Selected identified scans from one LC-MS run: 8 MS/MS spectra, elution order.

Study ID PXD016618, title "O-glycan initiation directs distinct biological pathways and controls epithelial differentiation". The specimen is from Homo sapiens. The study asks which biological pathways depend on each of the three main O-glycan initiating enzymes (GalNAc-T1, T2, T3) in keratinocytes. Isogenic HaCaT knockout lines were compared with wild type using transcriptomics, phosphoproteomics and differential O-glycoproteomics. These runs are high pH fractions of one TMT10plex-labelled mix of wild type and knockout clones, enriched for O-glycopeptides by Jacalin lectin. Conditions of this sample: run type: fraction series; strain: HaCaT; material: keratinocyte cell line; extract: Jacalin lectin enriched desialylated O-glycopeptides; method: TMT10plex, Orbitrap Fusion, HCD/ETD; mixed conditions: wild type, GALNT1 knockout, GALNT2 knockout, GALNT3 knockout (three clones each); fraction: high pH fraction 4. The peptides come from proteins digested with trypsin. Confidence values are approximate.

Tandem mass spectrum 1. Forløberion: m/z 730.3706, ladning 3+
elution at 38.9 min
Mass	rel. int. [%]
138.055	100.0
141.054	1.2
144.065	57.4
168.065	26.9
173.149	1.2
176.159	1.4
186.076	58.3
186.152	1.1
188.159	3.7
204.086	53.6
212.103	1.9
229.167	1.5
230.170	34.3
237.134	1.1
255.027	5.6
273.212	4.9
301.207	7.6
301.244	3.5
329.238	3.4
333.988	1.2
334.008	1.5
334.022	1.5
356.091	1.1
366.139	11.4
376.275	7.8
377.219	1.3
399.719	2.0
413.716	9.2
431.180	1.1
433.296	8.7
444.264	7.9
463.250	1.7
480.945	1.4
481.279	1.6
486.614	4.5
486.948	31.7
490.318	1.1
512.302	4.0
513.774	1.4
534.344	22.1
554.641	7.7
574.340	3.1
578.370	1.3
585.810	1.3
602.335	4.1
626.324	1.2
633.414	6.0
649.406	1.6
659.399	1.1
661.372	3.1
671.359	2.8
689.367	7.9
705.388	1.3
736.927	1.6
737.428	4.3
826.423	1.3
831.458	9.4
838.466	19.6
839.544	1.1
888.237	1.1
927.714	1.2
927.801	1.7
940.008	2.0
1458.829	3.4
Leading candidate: (tmt)-VDGTSHVTGK(tmt) with O-linked sugar of composition HexNAc2Hex2 (+730.264 Da); the site is not settled
How sure: 0.90
Lower-ranked matches: none found
Matched peaks:
* 138.06 = HexNAc fragment
* 144.07 = HexNAc fragment
* 168.07 = HexNAc-2H2O
* 186.08 = HexNAc-H2O
* 204.09 = HexNAc
* 230.17 = cleaved tag
* 237.13 = internal HV
* 301.24 = a1
* 329.24 = b1
* 366.14 = HexHexNAc
* 376.28 = y1
* 413.72 = b6++
* 433.30 = y2
* 444.26 = b2
* 463.25 = b7++
* 486.95 = Y0+++
* 513.77 = b8++
* 534.34 = y3
* 554.64 = Y1+++
* 574.34 = a4
* 602.34 = b4
* 633.41 = y4
* 661.37 = a5
* 671.36 = b5-H2O
* 689.37 = b5
* 826.42 = b6
* 831.46 = Y1++
* 1458.83 = Y0

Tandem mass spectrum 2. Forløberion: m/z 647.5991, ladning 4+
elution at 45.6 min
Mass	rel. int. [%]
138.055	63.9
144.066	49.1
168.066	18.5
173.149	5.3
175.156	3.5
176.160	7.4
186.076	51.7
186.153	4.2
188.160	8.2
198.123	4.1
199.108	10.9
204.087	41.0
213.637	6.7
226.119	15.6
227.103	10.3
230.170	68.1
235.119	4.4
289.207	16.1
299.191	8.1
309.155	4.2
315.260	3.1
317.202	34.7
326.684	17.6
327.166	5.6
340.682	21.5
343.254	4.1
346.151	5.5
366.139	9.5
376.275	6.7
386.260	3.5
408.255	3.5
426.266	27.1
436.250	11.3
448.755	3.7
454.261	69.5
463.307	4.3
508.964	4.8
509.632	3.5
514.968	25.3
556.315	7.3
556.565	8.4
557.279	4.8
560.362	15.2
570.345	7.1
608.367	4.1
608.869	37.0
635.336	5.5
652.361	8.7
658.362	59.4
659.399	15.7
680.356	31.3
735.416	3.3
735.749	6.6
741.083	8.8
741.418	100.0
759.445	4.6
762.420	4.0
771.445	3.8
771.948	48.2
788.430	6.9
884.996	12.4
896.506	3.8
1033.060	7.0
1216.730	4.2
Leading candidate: (tmt)-SHPEPQTPK(tmt)DSPSK(tmt) and O-linked sugar of composition HexNAc1Hex1 (+365.132 Da), position not fixed by the fragments
How sure: 0.90
Lower-ranked matches: none found
Matched peaks:
* 138.06 = HexNAc fragment
* 144.07 = HexNAc fragment
* 168.07 = HexNAc-2H2O
* 186.08 = HexNAc-H2O
* 198.12 = internal PQ-CO
* 199.11 = internal TP
* 204.09 = HexNAc
* 226.12 = internal PQ
* 227.10 = internal PE
* 230.17 = cleaved tag
* 235.12 = internal HP
* 289.21 = a1
* 309.16 = internal PQT-H2O
* 317.20 = b1
* 327.17 = internal PQT
* 340.68 = b4++
* 366.14 = HexHexNAc
* 376.28 = y1
* 426.27 = a2
* 436.25 = b2-H2O
* 454.26 = b2
* 463.31 = y2
* 514.97 = y10+++
* 556.32 = Y0++++
* 556.57 = Y0++++ isotope
* 560.36 = y3
* 570.35 = internal PK(tmt)D
* 608.87 = y7++
* 652.36 = a4
* 659.40 = y8++
* 680.36 = b4
* 741.42 = Y0+++
* 762.42 = y5
* 771.95 = y10++
* 788.43 = b10++
* 885.00 = y12++
* 896.51 = internal PQTPK(tmt)D
* 1216.73 = y7

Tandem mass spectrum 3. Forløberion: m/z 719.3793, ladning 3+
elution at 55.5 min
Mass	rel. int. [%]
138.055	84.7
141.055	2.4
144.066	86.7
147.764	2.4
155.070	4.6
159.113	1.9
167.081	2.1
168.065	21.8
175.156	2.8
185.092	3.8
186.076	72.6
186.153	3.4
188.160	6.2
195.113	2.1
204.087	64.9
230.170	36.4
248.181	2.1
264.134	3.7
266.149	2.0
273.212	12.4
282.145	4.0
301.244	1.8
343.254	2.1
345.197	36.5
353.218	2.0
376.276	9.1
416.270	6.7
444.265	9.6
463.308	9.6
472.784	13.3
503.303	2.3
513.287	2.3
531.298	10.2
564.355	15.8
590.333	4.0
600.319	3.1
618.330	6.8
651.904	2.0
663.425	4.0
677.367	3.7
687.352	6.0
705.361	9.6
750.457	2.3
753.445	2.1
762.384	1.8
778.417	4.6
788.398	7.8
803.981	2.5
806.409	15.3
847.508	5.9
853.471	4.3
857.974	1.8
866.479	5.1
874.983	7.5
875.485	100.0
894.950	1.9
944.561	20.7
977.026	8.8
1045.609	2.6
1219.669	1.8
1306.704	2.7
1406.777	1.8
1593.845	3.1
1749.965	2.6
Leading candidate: (tmt)-DVSSSTPPSVTSK(tmt) plus O-linked sugar of composition HexNAc2 (+406.159 Da), site not determined
How sure: 0.90
Lower-ranked matches: none found
Matched peaks:
* 138.06 = HexNAc fragment
* 144.07 = HexNAc fragment
* 167.08 = internal PS-H2O
* 168.07 = HexNAc-2H2O
* 185.09 = internal PS
* 186.08 = HexNAc-H2O
* 195.11 = internal PP
* 204.09 = HexNAc
* 230.17 = cleaved tag
* 264.13 = internal PPS-H2O
* 282.15 = internal PPS
* 345.20 = b1
* 376.28 = y1
* 416.27 = a2
* 444.27 = b2
* 463.31 = y2
* 472.78 = y7++
* 503.30 = a3
* 513.29 = b3-H2O
* 531.30 = b3
* 564.36 = y3
* 590.33 = a4
* 600.32 = b4-H2O
* 618.33 = b4
* 663.43 = y4
* 677.37 = a5
* 687.35 = b5-H2O
* 705.36 = b5
* 750.46 = y5
* 778.42 = a6
* 788.40 = b6-H2O
* 806.41 = b6
* 847.51 = y6
* 875.49 = Y0++
* 944.56 = y7
* 977.03 = Y1++
* 1045.61 = y8
* 1219.67 = y10
* 1306.70 = y11
* 1749.97 = Y0

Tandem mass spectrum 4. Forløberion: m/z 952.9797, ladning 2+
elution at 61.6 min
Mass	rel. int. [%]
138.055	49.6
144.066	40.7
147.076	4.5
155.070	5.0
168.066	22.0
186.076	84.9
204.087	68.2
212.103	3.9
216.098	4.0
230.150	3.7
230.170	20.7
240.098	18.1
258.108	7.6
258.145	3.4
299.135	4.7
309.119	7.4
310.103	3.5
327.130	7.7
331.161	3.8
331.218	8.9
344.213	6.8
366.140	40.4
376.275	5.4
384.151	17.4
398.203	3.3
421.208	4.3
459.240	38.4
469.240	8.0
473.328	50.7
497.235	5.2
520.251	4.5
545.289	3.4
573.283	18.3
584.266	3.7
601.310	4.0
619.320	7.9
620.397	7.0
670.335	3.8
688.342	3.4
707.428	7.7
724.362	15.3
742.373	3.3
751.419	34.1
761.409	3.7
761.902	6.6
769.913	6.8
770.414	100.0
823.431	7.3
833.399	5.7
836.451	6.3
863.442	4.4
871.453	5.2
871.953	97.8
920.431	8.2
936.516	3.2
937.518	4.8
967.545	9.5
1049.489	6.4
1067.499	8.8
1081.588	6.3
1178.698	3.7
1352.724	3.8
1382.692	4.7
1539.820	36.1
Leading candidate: (tmt)-NDNPYS(O-HexNAc1Hex1)FPK(tmt)
How sure: 0.90
Lower-ranked matches: none found
Matched intensity: 75% | From protein: Polypeptide N-acetylgalactosaminyltransferase 5 (GALNT5, Q7Z7M9)
Matched peaks:
* 138.06 = HexNAc fragment
* 144.07 = HexNAc fragment
* 168.07 = HexNAc-2H2O
* 186.08 = HexNAc-H2O
* 204.09 = HexNAc
* 212.10 = internal NP
* 230.17 = cleaved tag
* 327.13 = internal DNP
* 344.21 = b1
* 366.14 = HexHexNAc
* 376.28 = y1
* 459.24 = b2
* 473.33 = y2
* 545.29 = a3
* 573.28 = b3
* 620.40 = y3
* 670.34 = b4
* 707.43 = y4
* 770.41 = Y0++
* 833.40 = b5
* 871.95 = Y1++
* 920.43 = b6
* 967.55 = y6
* 1049.49 = b7-H2O
* 1067.50 = b7
* 1081.59 = y7
* 1539.82 = Y0

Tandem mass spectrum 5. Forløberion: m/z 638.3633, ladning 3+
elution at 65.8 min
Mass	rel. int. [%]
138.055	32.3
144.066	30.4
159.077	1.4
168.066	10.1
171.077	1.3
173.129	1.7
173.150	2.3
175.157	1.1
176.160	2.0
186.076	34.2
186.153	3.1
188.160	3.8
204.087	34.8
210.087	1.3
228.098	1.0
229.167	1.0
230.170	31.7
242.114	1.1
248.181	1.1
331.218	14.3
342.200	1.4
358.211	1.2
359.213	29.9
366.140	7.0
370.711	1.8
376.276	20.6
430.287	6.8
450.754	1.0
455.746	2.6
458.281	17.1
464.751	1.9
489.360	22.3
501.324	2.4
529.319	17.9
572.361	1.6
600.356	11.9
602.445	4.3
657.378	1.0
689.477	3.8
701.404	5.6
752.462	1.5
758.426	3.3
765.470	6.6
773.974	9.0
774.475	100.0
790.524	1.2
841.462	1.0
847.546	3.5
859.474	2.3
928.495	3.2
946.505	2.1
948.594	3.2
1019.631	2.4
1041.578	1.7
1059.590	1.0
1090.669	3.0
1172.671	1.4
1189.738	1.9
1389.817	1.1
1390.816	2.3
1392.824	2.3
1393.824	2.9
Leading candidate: (tmt)-EVAATGTSILK(tmt) + O-linked sugar of composition HexNAc1Hex1 (+365.132 Da) (site open)
How sure: 0.90
Lower-ranked matches: none found
Matched peaks:
* 138.06 = HexNAc fragment
* 144.07 = HexNAc fragment
* 159.08 = internal TG
* 168.07 = HexNAc-2H2O
* 186.08 = HexNAc-H2O
* 204.09 = HexNAc
* 230.17 = cleaved tag
* 331.22 = a1
* 359.21 = b1
* 366.14 = HexHexNAc
* 376.28 = y1
* 430.29 = a2
* 458.28 = b2
* 489.36 = y2
* 501.32 = a3
* 529.32 = b3
* 572.36 = a4
* 600.36 = b4
* 602.45 = y3
* 689.48 = y4
* 701.40 = b5
* 758.43 = b6
* 774.48 = Y0++
* 790.52 = y5
* 841.46 = b7-H2O
* 847.55 = y6
* 859.47 = b7
* 928.50 = b8-H2O
* 946.51 = b8
* 948.59 = y7
* 1019.63 = y8
* 1041.58 = b9-H2O
* 1059.59 = b9
* 1090.67 = y9
* 1172.67 = b10
* 1189.74 = y10

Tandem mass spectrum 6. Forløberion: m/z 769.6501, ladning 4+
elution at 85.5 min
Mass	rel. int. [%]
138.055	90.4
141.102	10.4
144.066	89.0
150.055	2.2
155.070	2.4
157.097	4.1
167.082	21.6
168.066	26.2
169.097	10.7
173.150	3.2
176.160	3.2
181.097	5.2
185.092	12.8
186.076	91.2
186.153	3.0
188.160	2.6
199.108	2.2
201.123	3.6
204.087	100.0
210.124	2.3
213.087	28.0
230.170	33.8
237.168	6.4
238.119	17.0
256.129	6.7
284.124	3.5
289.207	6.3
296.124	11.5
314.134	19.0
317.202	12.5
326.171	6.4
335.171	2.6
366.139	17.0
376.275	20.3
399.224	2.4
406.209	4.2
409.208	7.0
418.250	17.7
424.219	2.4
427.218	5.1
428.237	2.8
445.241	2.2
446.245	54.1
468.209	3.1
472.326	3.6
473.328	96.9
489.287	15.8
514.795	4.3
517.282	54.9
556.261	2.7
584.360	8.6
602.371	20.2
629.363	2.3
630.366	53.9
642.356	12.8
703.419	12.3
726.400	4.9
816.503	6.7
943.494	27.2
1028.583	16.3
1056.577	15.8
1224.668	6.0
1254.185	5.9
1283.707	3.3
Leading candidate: (tmt)-SEALPTDLPAPSAPDLTEPK(tmt), carrying O-linked sugar of composition HexNAc2Hex1 (+568.212 Da) at an undetermined site
How sure: 0.90
Lower-ranked matches: none found
Matched peaks:
* 138.06 = HexNAc fragment
* 141.10 = internal PA-CO
* 144.07 = HexNAc fragment
* 157.10 = internal PS-CO
* 167.08 = internal PS-H2O
* 168.07 = HexNAc-2H2O
* 169.10 = internal PA
* 181.10 = internal PT-H2O
* 185.09 = internal PS
* 186.08 = HexNAc-H2O
* 199.11 = internal PT
* 204.09 = HexNAc
* 213.09 = internal PD
* 230.17 = cleaved tag
* 237.17 = y2++
* 238.12 = internal APS-H2O
* 256.13 = internal APS
* 284.12 = internal APD
* 289.21 = a1
* 296.12 = internal PTD-H2O
* 314.13 = internal PTD
* 317.20 = b1
* 326.17 = internal DLP
* 366.14 = HexHexNAc
* 376.28 = y1
* 418.25 = a2
* 424.22 = internal PAPSA
* 427.22 = internal LPTD
* 428.24 = b2-H2O
* 446.25 = b2
* 468.21 = internal PSAPD
* 473.33 = y2
* 489.29 = a3
* 514.80 = y7++
* 517.28 = b3
* 556.26 = internal PDLTE
* 584.36 = y3-H2O
* 602.37 = y3
* 630.37 = b4
* 642.36 = y10++
* 703.42 = y4
* 726.40 = y12++
* 816.50 = y5
* 943.49 = b7
* 1028.58 = y7
* 1056.58 = b8
* 1224.67 = b10
* 1254.19 = Y0++
* 1283.71 = y10

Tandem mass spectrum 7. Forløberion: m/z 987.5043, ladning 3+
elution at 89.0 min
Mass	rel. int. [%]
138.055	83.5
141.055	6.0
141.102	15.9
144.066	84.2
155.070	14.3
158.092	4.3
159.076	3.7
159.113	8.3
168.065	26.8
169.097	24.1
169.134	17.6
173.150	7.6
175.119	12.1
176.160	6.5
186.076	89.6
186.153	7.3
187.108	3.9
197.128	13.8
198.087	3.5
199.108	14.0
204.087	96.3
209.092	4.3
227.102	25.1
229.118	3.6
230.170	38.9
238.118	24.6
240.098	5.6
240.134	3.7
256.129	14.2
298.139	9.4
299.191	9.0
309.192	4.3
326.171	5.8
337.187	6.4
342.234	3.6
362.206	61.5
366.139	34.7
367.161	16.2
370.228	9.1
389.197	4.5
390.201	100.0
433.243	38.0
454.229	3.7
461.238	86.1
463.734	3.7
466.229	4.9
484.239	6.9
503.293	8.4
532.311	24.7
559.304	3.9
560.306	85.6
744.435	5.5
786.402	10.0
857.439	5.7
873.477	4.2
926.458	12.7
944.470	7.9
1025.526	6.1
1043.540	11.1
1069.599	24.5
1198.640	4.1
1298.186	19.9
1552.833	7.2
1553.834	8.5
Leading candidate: (tmt)-C(cam)AVPEASVPASVEPVEQLGSALR plus O-linked sugar of composition HexNAc1Hex1 (+365.132 Da), site not determined
How sure: 0.90
Lower-ranked matches: none found
Matched peaks:
* 138.06 = HexNAc fragment
* 141.10 = internal PA-CO
* 144.07 = HexNAc fragment
* 158.09 = y1-NH3
* 159.08 = internal AS
* 159.11 = internal SV-CO
* 168.07 = HexNAc-2H2O
* 169.10 = internal PA
* 169.13 = internal VP-CO
* 175.12 = y1
* 186.08 = HexNAc-H2O
* 187.11 = internal SV
* 197.13 = internal VP
* 199.11 = internal PE-CO
* 204.09 = HexNAc
* 209.09 = internal PE-H2O
* 227.10 = internal PE
* 229.12 = internal VE
* 230.17 = cleaved tag
* 238.12 = internal PAS-H2O
* 256.13 = internal PAS
* 298.14 = internal PEA
* 326.17 = internal VPE
* 362.21 = a1
* 366.14 = HexHexNAc
* 390.20 = b1
* 433.24 = a2
* 454.23 = internal PVEQ
* 461.24 = b2
* 484.24 = internal PEASV
* 503.29 = y5
* 532.31 = a3
* 560.31 = b3
* 744.44 = y7
* 786.40 = b5
* 857.44 = b6
* 873.48 = y8
* 926.46 = b7-H2O
* 944.47 = b7
* 1025.53 = b8-H2O
* 1043.54 = b8
* 1069.60 = y10
* 1198.64 = y11
* 1298.19 = Y0++
* 1552.83 = y15
* 1553.83 = y15 isotope

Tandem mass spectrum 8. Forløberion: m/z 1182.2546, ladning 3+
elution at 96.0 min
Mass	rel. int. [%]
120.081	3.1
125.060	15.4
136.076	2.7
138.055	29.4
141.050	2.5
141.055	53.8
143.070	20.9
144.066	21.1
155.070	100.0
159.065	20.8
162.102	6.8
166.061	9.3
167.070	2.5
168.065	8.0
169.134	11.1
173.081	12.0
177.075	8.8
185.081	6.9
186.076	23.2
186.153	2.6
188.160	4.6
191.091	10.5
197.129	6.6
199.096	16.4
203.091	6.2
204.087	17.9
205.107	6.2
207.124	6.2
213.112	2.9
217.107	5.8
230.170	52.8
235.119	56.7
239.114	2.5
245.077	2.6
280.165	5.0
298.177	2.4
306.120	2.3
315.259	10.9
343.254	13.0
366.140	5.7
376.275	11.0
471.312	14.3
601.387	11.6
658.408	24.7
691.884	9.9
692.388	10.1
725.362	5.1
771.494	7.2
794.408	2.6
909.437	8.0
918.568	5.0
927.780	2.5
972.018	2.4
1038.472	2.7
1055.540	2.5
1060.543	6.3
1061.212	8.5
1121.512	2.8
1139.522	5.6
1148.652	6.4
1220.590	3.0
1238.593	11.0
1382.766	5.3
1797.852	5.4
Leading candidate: (tmt)-LQYC(cam)DETVPVTFDPHTEFLGPQK(tmt) and O-linked sugar of composition HexNAc1Hex1 (+365.132 Da), position not fixed by the fragments
How sure: 0.90
Lower-ranked matches: none found
Matched peaks:
* 120.08 = immonium F
* 136.08 = immonium Y
* 138.06 = HexNAc fragment
* 144.07 = HexNAc fragment
* 168.07 = HexNAc-2H2O
* 186.08 = HexNAc-H2O
* 204.09 = HexNAc
* 230.17 = cleaved tag
* 280.17 = internal TVP-H2O
* 298.18 = internal TVP
* 315.26 = a1
* 343.25 = b1
* 366.14 = HexHexNAc
* 376.28 = y1
* 471.31 = b2
* 601.39 = y3
* 658.41 = y4
* 691.88 = y10++
* 692.39 = y10++ isotope
* 725.36 = internal PHTEFL
* 771.49 = y5
* 794.41 = b4
* 909.44 = b5
* 918.57 = y6
* 1038.47 = b6
* 1060.54 = Y0+++
* 1121.51 = b7-H2O
* 1139.52 = b7
* 1148.65 = y8
* 1220.59 = b8-H2O
* 1238.59 = b8
* 1382.77 = y10
* 1797.85 = b13